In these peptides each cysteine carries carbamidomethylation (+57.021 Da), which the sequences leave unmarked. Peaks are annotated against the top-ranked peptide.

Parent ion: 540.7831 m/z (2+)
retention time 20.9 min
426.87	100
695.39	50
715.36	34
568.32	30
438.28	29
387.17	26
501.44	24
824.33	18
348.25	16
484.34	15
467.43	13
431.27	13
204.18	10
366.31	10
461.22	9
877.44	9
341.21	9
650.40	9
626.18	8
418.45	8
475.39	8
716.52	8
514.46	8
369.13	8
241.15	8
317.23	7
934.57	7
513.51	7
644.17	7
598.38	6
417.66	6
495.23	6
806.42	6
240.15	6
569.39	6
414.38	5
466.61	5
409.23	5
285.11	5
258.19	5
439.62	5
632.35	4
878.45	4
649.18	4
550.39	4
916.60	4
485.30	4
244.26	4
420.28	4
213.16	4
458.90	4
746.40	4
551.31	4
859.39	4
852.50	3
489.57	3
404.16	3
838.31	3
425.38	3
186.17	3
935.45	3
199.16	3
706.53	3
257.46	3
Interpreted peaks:
y2: 204.18
y3: 317.23
y4: 431.27
y5: 568.32
y6: 715.36
y7: 852.50
y7++: 426.87
y8++: 484.34
b3: 366.31
b5: 650.40
b7: 877.44
b8: 934.57
y2-H2O: 186.17
y8-H2O++: 475.39
b3-H2O: 348.25
b4-H2O: 495.23
b5-H2O: 632.35
b6-H2O: 746.40
b7-H2O: 859.39
y5 isotope: 569.39
y6 isotope: 716.52
b7 isotope: 878.45
b8 isotope: 935.45
Proposed peptide: LDHFHNLGK
Confidence: 0.99
Calculated mass: 1079.5512 Da | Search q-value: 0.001 | From protein: Membrane protein (MXAN_6083, Q1CZF5) | Stretches of unproven order: none

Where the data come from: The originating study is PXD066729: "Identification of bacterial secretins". Cell envelopes isolated by mechanical breakage and differential centrifugation, Triton X-100 autolysis, ultracentrifugation, CsCl and sucrose gradients; nozzle-enriched fractions or SDS-PAGE bands trypsin-digested; label-free LC-MS/MS on Orbitrap Elite. Sample details: organism: Myxococcus xanthus; strain: DK1622; material: cell envelope. Proteolysis: trypsin. Fragmentation by CID; spectra measured on LTQ Orbitrap Elite. MS2 resolution: low (0.5 m/z tolerance).